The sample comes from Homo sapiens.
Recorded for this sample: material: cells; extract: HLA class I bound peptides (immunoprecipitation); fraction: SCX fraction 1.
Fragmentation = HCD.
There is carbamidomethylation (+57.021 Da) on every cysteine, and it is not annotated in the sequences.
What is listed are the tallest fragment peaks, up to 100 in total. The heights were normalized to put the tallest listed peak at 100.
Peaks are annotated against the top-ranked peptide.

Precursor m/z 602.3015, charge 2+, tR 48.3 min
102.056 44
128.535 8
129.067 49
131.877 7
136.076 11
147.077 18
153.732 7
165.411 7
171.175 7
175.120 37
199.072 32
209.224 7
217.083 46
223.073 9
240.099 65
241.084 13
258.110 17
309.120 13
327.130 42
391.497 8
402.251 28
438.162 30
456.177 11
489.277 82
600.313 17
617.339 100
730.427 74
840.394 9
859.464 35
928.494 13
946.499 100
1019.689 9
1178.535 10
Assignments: 175.120 y1 +R, 402.251 y3 +QV, 489.277 y4 +S, 617.339 y5 +Q, 730.427 y6 +L, 859.464 y7 +E, 946.499 y8 +S, 258.110 b2 +Q(+0.98)Q, 600.313 y5-17, 928.494 y8-18, 240.099 b2-18, 241.084 b2-17, 327.130 b3-18, 456.177 b4-18, 102.056 a1, 199.072 SE-18 internal, 217.083 SE internal
Putative peptide: Q(+0.98)QSELQSQVR (0.75); alternatively QQ(+0.98)SELQSQVR (0.20)
From protein: LIM and SH3 domain protein 1 (LASP1, Q14847) | Protein positions: 76-85 | Observed mass: 1202.588 Da